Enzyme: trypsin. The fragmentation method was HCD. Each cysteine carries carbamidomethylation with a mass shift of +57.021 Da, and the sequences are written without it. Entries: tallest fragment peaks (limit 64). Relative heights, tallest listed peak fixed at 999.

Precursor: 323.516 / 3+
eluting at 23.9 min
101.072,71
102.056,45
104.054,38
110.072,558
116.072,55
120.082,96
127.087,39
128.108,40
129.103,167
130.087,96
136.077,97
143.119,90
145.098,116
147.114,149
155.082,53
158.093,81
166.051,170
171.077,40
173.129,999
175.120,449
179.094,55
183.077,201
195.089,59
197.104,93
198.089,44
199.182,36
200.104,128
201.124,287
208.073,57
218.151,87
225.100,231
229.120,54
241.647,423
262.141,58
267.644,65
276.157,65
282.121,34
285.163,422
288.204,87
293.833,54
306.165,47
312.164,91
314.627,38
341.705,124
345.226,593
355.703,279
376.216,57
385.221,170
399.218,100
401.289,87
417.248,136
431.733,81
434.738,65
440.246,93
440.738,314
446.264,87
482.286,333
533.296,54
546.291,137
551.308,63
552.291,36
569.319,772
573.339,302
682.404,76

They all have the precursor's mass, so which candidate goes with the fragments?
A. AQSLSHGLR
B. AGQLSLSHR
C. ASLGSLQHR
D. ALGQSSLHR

A fits best.

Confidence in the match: 99%
Annotated peaks:
m/z 101.072: Q immonium
m/z 110.072: H immonium
m/z 158.093: y1-NH3+
m/z 173.129: internal-SL-CO
m/z 175.120: y1+
m/z 183.077: b2-NH3+
m/z 195.089: internal-HG
m/z 197.104: internal-SH-CO
m/z 200.104: b2+
m/z 201.124: internal-SL
m/z 225.100: internal-SH
m/z 241.647: y4++
m/z 276.157: y5-H2O++
m/z 282.121: internal-SHG
m/z 285.163: y5++
m/z 288.204: y2+
m/z 341.705: y6++
m/z 345.226: y3+
m/z 376.216: y7-H2O++
m/z 385.221: y7++
m/z 440.246: y8-H2O++
m/z 440.738: y8-NH3++
m/z 482.286: y4+
m/z 551.308: y5-H2O+
m/z 552.291: y5-NH3+
m/z 569.319: y5+
m/z 682.404: y6+